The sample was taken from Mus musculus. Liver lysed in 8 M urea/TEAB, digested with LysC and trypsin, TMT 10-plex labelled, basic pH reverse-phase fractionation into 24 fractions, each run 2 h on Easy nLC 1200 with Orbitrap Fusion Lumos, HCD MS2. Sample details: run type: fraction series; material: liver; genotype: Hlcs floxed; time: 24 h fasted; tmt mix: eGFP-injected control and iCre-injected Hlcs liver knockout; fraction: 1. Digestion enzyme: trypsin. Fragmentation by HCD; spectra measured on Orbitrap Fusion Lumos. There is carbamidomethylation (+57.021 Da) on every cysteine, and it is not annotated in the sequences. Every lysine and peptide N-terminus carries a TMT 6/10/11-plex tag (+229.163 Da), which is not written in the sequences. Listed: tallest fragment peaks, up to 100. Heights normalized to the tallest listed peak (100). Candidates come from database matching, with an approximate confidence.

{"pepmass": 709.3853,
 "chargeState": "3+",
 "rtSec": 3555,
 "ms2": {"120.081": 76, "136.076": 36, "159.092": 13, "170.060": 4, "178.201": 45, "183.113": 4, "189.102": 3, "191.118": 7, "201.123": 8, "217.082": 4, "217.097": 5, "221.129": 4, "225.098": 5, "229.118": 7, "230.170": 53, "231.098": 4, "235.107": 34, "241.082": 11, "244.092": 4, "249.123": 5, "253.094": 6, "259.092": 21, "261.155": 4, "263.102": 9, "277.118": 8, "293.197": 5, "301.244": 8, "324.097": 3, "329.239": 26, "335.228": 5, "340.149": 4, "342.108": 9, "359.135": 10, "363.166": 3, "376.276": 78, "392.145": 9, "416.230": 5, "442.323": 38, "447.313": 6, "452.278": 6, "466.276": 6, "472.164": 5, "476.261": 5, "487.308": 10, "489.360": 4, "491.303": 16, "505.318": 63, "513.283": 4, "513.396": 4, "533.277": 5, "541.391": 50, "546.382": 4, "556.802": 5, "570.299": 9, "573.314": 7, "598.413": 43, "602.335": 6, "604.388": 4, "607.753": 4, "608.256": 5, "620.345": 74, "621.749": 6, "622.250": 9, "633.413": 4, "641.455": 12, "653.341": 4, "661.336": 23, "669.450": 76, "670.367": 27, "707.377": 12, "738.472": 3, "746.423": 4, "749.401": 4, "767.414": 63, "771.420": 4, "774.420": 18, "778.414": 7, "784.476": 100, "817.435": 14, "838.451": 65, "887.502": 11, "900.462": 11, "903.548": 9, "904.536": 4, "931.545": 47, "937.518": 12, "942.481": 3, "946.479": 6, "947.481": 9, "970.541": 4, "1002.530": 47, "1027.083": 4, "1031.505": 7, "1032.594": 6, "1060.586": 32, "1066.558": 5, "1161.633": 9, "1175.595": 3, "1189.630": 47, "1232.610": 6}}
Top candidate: VLVGAN[+0.9840]FEEVAFDEK
Estimated probability: 99%
Mods: deamidation on N6
Formula: C92[13C]8H154N18[15N]2O30
Calculated monoisotopic mass: 2125.1349 Da
Mass error: -0.4 ppm
Matched intensity: 68%
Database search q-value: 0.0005
Source protein: Protein disulfide-isomerase (P4hb, P09103)
Location: 373-387
Neutral mass: 2125.134 Da
Stretches of unproven order: none
Interpreted peaks: 120.08 is Imm-F; 201.12 is int EV-CO; 229.12 is int EV; 230.17 is cleaved tag; 231.10 is int EE-CO; 235.11 is int N[+0.9840]F-CO; 241.08 is int EE-H2O; 244.09 is int GAN[+0.9840]; 249.12 is int FE-CO; 259.09 is int EE; 263.10 is int N[+0.9840]F; 277.12 is int FE; 301.24 is a1; 329.24 is b1; 376.28 is y1; 392.15 is int N[+0.9840]FE; 442.32 is b2; 487.31 is y2-H2O; 505.32 is y2; 513.40 is a3; 541.39 is b3; 598.41 is b4; 602.34 is y3-H2O; 620.35 is y3; 641.46 is a5; 669.45 is b5; 749.40 is y4-H2O; 767.41 is y4; 784.48 is b6; 838.45 is y5; 903.55 is a7; 931.55 is b7; 937.52 is y6; 1032.59 is a8; 1060.59 is b8; 1066.56 is y7; 1161.63 is a9; 1189.63 is b9